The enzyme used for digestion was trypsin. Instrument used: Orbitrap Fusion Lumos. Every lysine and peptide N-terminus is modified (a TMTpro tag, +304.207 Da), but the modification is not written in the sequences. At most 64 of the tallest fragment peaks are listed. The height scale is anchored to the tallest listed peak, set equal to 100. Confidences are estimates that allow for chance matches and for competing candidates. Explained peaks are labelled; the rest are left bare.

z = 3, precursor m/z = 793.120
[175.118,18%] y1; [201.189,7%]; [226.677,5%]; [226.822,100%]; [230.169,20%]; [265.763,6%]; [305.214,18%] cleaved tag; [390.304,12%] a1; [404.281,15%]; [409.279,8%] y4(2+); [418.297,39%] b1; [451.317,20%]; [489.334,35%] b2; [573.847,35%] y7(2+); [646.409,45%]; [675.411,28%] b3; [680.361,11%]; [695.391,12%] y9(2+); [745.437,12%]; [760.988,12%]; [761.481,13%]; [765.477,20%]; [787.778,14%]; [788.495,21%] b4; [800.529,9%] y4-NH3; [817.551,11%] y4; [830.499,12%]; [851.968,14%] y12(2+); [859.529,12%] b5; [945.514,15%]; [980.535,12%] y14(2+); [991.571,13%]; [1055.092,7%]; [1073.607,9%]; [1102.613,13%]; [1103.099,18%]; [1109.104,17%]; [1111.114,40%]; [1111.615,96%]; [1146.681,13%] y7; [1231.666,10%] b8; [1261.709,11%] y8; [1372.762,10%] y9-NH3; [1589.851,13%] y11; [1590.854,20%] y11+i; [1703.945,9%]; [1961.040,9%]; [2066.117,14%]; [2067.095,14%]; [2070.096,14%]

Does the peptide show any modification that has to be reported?
No modifications to list.

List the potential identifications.
LAWLAEQDQNSPIKR
P(correct): 0.99

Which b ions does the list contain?
b1, b2, b3, b4, b5 and b8.

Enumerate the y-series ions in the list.
y1, y4, y7, y8, y9, y11, y12 and y14.